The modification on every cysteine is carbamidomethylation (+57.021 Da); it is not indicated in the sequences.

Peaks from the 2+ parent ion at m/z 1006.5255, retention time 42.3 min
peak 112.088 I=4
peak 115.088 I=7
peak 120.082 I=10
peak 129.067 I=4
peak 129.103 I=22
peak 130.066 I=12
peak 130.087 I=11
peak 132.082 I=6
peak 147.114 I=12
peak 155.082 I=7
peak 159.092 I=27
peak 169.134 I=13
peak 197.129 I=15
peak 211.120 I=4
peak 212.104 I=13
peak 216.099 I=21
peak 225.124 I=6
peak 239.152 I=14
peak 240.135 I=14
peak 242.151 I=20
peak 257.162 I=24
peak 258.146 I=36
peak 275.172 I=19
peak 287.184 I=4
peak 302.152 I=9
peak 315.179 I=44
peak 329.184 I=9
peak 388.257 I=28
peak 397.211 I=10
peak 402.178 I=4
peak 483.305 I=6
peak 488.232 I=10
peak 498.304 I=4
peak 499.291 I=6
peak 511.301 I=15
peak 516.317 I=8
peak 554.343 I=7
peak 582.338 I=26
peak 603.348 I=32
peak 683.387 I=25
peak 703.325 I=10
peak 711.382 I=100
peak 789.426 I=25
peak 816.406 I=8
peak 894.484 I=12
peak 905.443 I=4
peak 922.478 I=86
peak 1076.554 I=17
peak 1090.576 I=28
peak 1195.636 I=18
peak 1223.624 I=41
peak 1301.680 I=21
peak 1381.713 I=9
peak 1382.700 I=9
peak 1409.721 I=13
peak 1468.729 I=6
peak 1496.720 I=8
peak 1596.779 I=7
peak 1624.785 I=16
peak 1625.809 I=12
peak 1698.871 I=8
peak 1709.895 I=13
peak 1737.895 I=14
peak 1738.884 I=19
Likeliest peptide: SARPVAEPNPGFWSQLQK
Match probability: 99%
Alternative assignments: none in contention
Modifications: none
Share of listed intensity explained: 85%
Cleavages seen: 12 of 17
Order not fixed by the main ion series: S1-R3, P4-V5, P8-N9, P10-G11
Annotation: 112.088 -> immonium R-NH3 | 120.082 -> immonium F | 129.103 -> y1-H2O | 130.087 -> y1-NH3 | 147.114 -> y1 | 155.082 -> internal PG | 159.092 -> immonium W | 169.134 -> internal PV-CO | 197.129 -> internal PV | 212.104 -> internal PN | 216.099 -> internal SQ | 242.151 -> internal QL | 257.162 -> y2-H2O | 258.146 -> y2-NH3 | 275.172 -> y2 | 287.184 -> a3 | 302.152 -> internal PGF | 315.179 -> b3 | 329.184 -> internal SQL | 388.257 -> y3 | 397.211 -> internal PVAE | 402.178 -> internal WSQ | 483.305 -> a5 | 488.232 -> internal PGFW | 498.304 -> y4-H2O | 499.291 -> y4-NH3 | 511.301 -> b5 | 516.317 -> y4 | 554.343 -> a6 | 582.338 -> b6 | 603.348 -> y5 | 683.387 -> a7 | 703.325 -> internal PGFWSQ | 711.382 -> b7 | 789.426 -> y6 | 894.484 -> a9 | 905.443 -> b9-NH3 | 922.478 -> b9 | 1076.554 -> b11 | 1090.576 -> y9 | 1223.624 -> b12 | 1301.680 -> y11 | 1496.720 -> b14 | 1624.785 -> b15 | 1709.895 -> a16 | 1737.895 -> b16 | 1738.884 -> b16 isotope

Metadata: The origin of the sample is Homo sapiens. Proteins were cut into peptides with trypsin. Peptides were fragmented with HCD.